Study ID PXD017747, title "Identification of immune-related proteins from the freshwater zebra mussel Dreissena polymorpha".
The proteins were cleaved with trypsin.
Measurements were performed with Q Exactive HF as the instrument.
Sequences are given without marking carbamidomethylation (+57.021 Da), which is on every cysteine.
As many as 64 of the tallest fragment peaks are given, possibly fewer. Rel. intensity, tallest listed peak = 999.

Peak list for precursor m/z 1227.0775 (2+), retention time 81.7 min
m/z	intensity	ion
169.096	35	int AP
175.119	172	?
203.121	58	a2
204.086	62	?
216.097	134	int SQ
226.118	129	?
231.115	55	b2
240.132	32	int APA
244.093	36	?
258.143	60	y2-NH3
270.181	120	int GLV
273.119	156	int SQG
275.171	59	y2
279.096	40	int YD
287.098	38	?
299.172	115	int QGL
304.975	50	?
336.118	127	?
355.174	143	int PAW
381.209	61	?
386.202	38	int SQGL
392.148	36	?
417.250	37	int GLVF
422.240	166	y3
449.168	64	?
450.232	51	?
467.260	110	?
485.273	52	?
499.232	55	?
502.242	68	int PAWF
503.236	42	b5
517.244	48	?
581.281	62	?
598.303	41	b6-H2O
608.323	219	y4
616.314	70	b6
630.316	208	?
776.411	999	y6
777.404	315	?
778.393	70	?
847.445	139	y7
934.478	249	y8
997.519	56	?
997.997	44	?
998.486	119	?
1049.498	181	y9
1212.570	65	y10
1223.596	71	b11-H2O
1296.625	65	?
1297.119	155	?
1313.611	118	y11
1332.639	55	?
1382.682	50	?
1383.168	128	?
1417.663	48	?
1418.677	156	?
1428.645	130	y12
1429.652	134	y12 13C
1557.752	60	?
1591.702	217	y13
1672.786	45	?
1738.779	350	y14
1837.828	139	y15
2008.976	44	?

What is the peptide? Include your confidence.
VMSQGLVFYDTYDSAPAWFQK
Confidence: 99%

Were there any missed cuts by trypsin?
No missed sites.